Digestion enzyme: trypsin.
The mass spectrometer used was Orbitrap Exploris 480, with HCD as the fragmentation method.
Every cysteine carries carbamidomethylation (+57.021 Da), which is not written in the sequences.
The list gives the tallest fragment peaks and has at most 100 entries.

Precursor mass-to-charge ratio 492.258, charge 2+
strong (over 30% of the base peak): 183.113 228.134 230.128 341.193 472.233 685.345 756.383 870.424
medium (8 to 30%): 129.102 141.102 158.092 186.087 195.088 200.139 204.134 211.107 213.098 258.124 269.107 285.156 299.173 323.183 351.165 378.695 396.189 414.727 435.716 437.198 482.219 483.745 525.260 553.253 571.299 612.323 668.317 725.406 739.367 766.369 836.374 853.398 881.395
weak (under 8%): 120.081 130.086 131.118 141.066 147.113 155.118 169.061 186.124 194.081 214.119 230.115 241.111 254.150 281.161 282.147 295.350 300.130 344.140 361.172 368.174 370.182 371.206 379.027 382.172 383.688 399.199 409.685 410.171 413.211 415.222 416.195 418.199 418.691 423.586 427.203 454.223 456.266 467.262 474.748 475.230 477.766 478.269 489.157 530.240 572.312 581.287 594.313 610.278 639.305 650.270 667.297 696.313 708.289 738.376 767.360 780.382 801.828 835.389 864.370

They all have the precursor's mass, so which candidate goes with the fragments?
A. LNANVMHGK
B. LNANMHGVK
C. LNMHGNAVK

LNANVMHGK, choice A. Tally of matched b and y ions: 14 for A, 10 for B and 8 for C.

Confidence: 99%
Peak labels: {"y(1)-H2O": 129.102, "y(1)-NH3": 130.086, "y(1)": 147.113, "internal-NA-CO": 158.092, "internal-NA": 186.087, "y(2)-H2O": 186.124, "internal-HG": 195.088, "a(2)": 200.139, "y(2)": 204.134, "b(2)-NH3": 211.107, "internal-NV": 214.119, "b(2)": 228.134, "internal-MH-CO": 241.111, "internal-MH": 269.107, "b(3)-H2O": 281.161, "b(3)-NH3": 282.147, "internal-ANV": 285.156, "b(3)": 299.173, "internal-NAN": 300.130, "y(3)-H2O": 323.183, "y(3)": 341.193, "internal-VMH": 368.174, "y(7)-NH3²⁺": 370.182, "y(7)²⁺": 378.695, "b(4)-NH3": 396.189, "internal-NANV": 399.199, "b(4)": 413.211, "internal-ANVM": 416.195, "y(8)-NH3²⁺": 427.203, "y(8)²⁺": 435.716, "y(4)-H2O": 454.223, "y(4)": 472.233, "internal-NVMH": 482.219, "precursor-NH3²⁺": 483.745, "y(5)": 571.299, "y(6)-NH3": 668.317, "y(6)": 685.345, "y(7)": 756.383, "b(7)": 780.382, "y(8)-NH3": 853.398, "y(8)": 870.424}